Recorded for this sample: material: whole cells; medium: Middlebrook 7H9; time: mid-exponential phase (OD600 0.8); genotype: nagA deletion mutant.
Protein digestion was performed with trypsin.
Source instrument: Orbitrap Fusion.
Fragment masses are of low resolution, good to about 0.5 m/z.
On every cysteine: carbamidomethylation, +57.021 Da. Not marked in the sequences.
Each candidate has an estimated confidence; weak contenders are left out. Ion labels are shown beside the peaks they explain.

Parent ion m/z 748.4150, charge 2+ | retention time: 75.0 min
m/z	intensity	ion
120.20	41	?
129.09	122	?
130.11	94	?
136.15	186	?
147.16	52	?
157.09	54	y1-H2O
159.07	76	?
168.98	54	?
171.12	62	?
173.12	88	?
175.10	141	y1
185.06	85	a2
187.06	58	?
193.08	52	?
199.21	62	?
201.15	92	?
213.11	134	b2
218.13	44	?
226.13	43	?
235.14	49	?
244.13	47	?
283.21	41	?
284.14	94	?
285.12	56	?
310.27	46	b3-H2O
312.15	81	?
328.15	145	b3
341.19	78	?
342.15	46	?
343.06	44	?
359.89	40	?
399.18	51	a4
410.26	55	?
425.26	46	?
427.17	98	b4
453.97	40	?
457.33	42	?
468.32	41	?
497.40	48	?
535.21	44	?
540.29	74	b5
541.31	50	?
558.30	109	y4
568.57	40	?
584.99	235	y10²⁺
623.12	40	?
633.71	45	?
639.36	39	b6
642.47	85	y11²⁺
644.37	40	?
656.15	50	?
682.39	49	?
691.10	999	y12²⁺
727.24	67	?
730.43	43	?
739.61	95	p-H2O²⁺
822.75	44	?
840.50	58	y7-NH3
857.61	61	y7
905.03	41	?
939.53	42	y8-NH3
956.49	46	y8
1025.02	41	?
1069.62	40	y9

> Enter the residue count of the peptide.
It contains 13 residues.

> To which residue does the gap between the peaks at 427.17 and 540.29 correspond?
They sit 113.12 apart, and that matches leucine or isoleucine (L/I) (residue mass 113.08).

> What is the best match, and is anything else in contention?
DPDVLVLADLNRR (near certain, 99%)

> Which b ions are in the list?
b2, b3, b4, b5 and b6.

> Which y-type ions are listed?
y1, y4, y7, y8, y9, y10, y11 and y12.